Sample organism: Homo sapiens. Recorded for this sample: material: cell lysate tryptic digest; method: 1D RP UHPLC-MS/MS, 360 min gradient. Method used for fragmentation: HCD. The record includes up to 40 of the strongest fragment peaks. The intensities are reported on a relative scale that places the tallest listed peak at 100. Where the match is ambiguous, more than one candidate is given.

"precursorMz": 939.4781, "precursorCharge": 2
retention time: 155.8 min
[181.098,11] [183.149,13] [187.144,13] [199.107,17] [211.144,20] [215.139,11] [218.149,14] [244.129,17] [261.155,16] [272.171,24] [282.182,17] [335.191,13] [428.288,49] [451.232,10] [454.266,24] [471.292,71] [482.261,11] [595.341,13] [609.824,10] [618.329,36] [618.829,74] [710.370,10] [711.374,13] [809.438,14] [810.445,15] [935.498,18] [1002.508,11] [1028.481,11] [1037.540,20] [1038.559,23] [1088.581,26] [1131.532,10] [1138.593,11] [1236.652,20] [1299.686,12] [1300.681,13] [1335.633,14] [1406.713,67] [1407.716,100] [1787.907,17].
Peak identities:
  218.149 y2
  482.261 y4
  595.341 y5
  609.824 y11-NH3 2+
  618.329 y11 2+
  710.370 y6
  809.438 y7
  1037.540 y9
  1138.593 y10
  1406.713 y13
  1407.716 y13 13C
Rank 1: LDSRGNPTVEVDLYTAK [99%]
Chemical formula: C81H132N22O29; Source protein: Gamma-enolase (ENO2, P09104); Protein positions: 12-28; Residues whose order the peaks leave open: L1-R4, G5-N6, V9-E10, Y14-T15, A16-K17